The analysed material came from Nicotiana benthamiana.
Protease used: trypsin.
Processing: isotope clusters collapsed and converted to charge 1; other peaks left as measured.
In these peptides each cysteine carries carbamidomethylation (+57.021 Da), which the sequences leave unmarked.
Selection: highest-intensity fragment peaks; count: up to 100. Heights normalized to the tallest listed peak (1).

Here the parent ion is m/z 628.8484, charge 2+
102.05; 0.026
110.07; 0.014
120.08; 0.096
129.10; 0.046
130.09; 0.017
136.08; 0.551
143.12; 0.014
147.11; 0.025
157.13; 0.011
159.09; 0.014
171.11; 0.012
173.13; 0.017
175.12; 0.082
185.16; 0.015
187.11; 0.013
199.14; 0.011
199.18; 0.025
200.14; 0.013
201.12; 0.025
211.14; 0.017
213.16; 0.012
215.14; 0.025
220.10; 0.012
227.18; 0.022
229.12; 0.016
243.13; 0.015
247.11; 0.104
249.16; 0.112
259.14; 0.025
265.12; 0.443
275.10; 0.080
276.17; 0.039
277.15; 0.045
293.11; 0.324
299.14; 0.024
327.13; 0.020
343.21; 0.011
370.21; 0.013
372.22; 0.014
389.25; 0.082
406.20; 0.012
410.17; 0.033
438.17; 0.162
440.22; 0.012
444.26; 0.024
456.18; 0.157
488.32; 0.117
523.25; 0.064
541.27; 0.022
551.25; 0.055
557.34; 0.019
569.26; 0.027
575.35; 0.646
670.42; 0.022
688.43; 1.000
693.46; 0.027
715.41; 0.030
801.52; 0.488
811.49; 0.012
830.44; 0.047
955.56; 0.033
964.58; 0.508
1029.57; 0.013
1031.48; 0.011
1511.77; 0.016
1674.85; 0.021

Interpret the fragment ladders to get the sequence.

The precursor appears at m/z 628.8484 with charge 2+; its neutral mass is 1255.682 Da.

In the y series, reading runs from the C-terminus and begins at water plus a proton (19.018):
y1 175.12: +156.10 = R
y2 276.17: +101.05 = T
y3 389.25: +113.08 = L/I
y4 488.32: +99.07 = V
y5 575.35: +87.03 = S
y6 688.43: +113.08 = L/I
y7 801.52: +113.09 = L/I
y8 964.58: +163.06 = Y
From the last y ion up to MH+: 292.11 = a gap that fits E + Y (order open)

b ions: N-terminus first, starting mass one proton (1.007):
b2 293.11: +292.10 = a gap that fits E + Y (order open)
b3 456.18: +163.07 = Y
b4 569.26: +113.08 = L/I

Putting the steps together: [gap 292.10]YLLSVLTR. This is not a full sequence. L stands for leucine or isoleucine, which have the same mass.

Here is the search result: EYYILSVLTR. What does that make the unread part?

292.10: EY, 292.106 by calculation
Whole peptide: calculated 1255.681 Da, measured 1255.682.

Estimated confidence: 99%
Ions assigned: y1 at 175.12 | y2 at 276.17 | y3 at 389.25 | y4 at 488.32 | y5 at 575.35 | y6 at 688.43 | y7 at 801.52 | y8 at 964.58 | b2 at 293.11 | b3 at 456.18 | b4 at 569.26 | y2-NH3 at 259.14 | y3-NH3 at 372.22 | y5-H2O at 557.34 | y6-H2O at 670.42 | b2-H2O at 275.10 | b3-H2O at 438.17 | b4-H2O at 551.25 | a1 at 102.05 | a2 at 265.12 | a4 at 541.27 | internal-LS-CO at 173.13 | internal-VL-CO at 185.16 | internal-SV at 187.11 | internal-IL-CO at 199.18 | internal-LS at 201.12 | internal-VL at 213.16 | internal-LT at 215.14 | internal-IL at 227.18 | internal-YI-CO at 249.16 | internal-YI at 277.15 | internal-YY-CO at 299.14 | internal-YY at 327.13 | internal-YYI at 440.22 | Imm-Y at 136.08